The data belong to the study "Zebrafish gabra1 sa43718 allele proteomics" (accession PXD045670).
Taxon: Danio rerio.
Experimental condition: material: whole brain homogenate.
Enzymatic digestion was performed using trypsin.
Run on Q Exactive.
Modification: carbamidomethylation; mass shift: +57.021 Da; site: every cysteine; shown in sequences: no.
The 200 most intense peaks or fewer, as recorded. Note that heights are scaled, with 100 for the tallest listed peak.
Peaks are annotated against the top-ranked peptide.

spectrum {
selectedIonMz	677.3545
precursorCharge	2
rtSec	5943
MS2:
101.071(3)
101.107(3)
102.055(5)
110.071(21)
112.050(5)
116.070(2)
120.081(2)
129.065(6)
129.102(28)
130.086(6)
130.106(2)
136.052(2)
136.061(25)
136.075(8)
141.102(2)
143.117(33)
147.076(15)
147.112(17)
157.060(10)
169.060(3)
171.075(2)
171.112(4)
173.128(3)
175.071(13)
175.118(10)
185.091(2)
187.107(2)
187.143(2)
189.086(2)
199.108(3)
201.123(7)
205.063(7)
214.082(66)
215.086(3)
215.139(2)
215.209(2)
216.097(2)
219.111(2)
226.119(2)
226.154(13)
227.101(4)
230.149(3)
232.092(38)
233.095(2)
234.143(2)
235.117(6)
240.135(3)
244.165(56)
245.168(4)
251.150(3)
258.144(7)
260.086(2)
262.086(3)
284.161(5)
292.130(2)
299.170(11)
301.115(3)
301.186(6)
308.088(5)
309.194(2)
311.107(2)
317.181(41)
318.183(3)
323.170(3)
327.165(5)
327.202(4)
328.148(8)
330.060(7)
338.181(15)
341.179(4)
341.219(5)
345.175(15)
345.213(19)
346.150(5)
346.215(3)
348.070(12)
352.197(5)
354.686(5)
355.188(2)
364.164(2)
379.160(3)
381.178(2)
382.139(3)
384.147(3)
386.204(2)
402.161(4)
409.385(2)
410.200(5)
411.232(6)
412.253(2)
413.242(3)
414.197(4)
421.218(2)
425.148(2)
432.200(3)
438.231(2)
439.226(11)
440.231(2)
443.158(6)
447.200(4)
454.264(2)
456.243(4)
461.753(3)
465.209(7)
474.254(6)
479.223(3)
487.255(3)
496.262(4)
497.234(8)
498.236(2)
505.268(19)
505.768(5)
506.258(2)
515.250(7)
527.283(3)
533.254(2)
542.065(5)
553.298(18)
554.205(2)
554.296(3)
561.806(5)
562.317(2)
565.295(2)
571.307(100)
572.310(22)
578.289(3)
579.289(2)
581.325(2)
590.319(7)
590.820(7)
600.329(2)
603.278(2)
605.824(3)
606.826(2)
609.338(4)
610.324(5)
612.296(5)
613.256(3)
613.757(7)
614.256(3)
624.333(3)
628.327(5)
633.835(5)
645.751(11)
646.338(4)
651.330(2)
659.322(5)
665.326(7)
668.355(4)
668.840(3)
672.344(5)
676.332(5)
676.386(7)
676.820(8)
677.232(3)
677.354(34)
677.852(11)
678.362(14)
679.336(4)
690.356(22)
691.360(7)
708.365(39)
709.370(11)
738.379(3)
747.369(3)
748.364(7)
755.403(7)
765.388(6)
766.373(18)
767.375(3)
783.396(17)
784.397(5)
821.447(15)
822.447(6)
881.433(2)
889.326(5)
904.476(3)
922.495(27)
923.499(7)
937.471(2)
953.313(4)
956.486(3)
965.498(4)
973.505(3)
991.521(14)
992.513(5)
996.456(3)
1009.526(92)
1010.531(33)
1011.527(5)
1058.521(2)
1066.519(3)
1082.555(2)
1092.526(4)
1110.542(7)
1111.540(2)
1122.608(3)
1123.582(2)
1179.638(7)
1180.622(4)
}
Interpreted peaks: 101.11: Imm-K | 102.06: Imm-E | 110.07: Imm-H | 129.10: y(1)-H2O | 130.09: y(1)-NH3 | 130.11: y(1)-H2O+i | 143.12: int GI-CO | 147.08: a(2) | 147.11: y(1) | 157.06: b(2)-H2O | 171.08: int ST-H2O | 171.11: int GI | 173.13: int IS-CO | 175.07: b(2) | 187.14: int TI-CO | 189.09: int ST | 199.11: int TP | 201.12: int IS | 214.08: b(3)-H2O | 215.09: b(3)-H2O+i | 215.14: int TI | 226.15: y(2)-H2O | 227.10: int PE | 232.09: b(3) | 233.10: b(3)+i | 235.12: int HP | 240.14: int SGI-H2O | 244.17: y(2) | 245.17: y(2)+i | 251.15: int IH | 258.14: int SGI | 317.18: a(4) | 318.18: a(4)+i | 327.17: b(4)-H2O | 327.20: y(3)-H2O | 328.15: int PET | 345.18: b(4) | 345.21: y(3) | 346.22: y(3)+i | 352.20: int TIH | 354.69: y(6)²⁺ | 355.19: y(6)²⁺+i | 411.23: y(7)²⁺ | 414.20: b(5)-H2O | 439.23: int STIH | 440.23: int STIH+i | 456.24: y(4)-H2O | 461.75: y(8)²⁺ | 465.21: int HPET | 474.25: y(4) | 496.26: y(9)-H2O²⁺ | 505.27: y(9)²⁺ | 505.77: y(9)²⁺+i | 515.25: b(6)-H2O | 533.25: b(6) | 553.30: y(5)-H2O | 561.81: y(10)²⁺ | 571.31: y(5) | 572.31: y(5)+i | 590.32: y(11)²⁺ | 590.82: y(11)²⁺+i | 628.33: b(7)-H2O | 633.84: y(12)²⁺ | 646.34: b(7) | 668.84: p-NH3²⁺ | 677.35: p²⁺ | 677.85: p²⁺+i | 690.36: y(6)-H2O | 691.36: y(6)-H2O+i | 708.37: y(6) | 709.37: y(6)+i | 755.40: a(8) | 765.39: b(8)-H2O | 783.40: b(8) | 784.40: b(8)+i | 821.45: y(7) | 822.45: y(7)+i | 922.50: y(8) | 923.50: y(8)+i | 991.52: y(9)-H2O | 1009.53: y(9) | 1010.53: y(9)+i | 1011.53: y(9)+2i | 1092.53: b(11)-H2O | 1110.54: b(11) | 1111.54: b(11)+i | 1122.61: y(10) | 1179.64: y(11)
Leading candidate: SSGISTIHPETPK
Chance of being right: 99%
Mods: none; Theoretical neutral mass: 1352.6936 Da; Intensity explained: 71%; Cleavages seen: 12 of 12; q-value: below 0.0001; Source protein: Calcium-binding mitochondrial carrier protein Aralar1 (slc25a12, Q6PFM3); Residues: 664-676; Protein's organism: Danio rerio; Precursor neutral mass: 1352.694 Da; Residues the ladder does not order: none